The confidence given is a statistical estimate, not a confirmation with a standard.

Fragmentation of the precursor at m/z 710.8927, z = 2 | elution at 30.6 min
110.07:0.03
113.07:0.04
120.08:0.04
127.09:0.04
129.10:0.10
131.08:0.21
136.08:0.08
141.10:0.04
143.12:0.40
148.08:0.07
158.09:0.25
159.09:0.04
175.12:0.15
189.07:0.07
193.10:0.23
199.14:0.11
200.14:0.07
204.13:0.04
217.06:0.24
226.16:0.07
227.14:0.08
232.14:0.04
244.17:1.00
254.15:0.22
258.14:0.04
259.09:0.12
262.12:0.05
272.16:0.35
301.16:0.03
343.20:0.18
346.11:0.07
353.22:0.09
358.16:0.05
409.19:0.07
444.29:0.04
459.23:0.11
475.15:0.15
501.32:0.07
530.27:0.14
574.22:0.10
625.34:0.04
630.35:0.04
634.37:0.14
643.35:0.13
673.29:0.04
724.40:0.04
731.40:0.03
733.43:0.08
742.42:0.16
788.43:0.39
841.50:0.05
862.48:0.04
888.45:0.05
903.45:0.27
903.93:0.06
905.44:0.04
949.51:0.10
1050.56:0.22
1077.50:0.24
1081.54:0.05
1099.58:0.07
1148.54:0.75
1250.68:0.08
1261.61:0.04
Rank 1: [Carbamidomethyl]-ITVTSEVPFSKR [fairly high]
Chemical formula: C63H105N17O20
Calculated mass: 1419.7722 Da
Mass error: -0.9 ppm
Intensity explained: 37%
Backbone bonds with an ion: 8 of 11
Protein: Large ribosomal subunit protein eL22 (RPL22, A0A9L0RBY0)
Location: 165-176
Residues the ladder does not order: P8-K11
Explained peaks:
* 120.08 = F immonium
* 143.12 = a1
* 158.09 = y1-NH3
* 175.12 = y1
* 244.17 = a2
* 254.15 = b2-H2O
* 272.16 = b2
* 353.22 = b3-H2O
* 634.37 = y5
* 733.43 = y6
* 862.48 = y7
* 949.51 = y8
* 1050.56 = y9
* 1250.68 = y11

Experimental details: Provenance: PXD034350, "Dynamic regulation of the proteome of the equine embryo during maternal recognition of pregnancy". The sample was prepared from Equus caballus. The study examines how the proteome and transcriptome of the equine embryo change during maternal recognition of pregnancy. Embryos were collected by uterine flushing from mares on days 10 to 13 after ovulation, and proteins were compared mainly between small (≤5 mm) and large (≥7 mm) embryos. Sample conditions: material: embryo (conceptus). Digestion of the proteins employed trypsin. Precursors were fragmented using HCD; instrument: Q Exactive HF.